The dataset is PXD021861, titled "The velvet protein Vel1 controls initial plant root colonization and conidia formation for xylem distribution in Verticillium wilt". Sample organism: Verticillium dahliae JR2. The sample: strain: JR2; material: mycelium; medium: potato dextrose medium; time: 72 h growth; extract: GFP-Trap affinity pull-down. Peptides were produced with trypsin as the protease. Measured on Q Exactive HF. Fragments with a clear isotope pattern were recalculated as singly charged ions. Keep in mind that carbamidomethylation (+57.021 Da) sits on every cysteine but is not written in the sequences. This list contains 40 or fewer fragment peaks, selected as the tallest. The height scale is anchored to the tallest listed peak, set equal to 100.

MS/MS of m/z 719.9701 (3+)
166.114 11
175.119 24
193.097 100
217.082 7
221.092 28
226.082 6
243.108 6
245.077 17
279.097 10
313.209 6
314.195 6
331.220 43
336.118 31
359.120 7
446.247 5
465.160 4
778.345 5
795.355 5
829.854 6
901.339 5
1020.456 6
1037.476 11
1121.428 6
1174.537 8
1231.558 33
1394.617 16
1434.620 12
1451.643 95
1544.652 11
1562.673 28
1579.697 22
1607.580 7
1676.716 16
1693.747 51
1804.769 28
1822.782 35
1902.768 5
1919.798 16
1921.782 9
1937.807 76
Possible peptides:
  GYDENQGYGHNQGYEDRR (near certain, 99%)
Modified residues: none
Mass error: -0.5 ppm
Matched intensity: 94%
Stretches of unproven order: G1-Y2, N11-E15
Fragment assignments:
166.114 11 y2++
175.119 24 y1
193.097 100 a2
217.082 7 internal DE-CO
221.092 28 b2
226.082 6 unknown
243.108 6 internal NQ
245.077 17 internal DE
279.097 10 internal YD
313.209 6 y2-H2O
314.195 6 y2-NH3
331.220 43 y2
336.118 31 b3
359.120 7 internal DEN
446.247 5 y3
465.160 4 b4
778.345 5 y6-NH3
795.355 5 unknown
829.854 6 unknown
901.339 5 unknown
1020.456 6 y8-NH3
1037.476 11 y8
1121.428 6 b10
1174.537 8 y9
1231.558 33 y10
1394.617 16 y11
1434.620 12 y12-NH3
1451.643 95 y12
1544.652 11 unknown
1562.673 28 y13-NH3
1579.697 22 y13
1607.580 7 unknown
1676.716 16 y14-NH3
1693.747 51 y14
1804.769 28 y15-H2O
1822.782 35 y15
1902.768 5 unknown
1919.798 16 y16-H2O
1921.782 9 unknown
1937.807 76 y16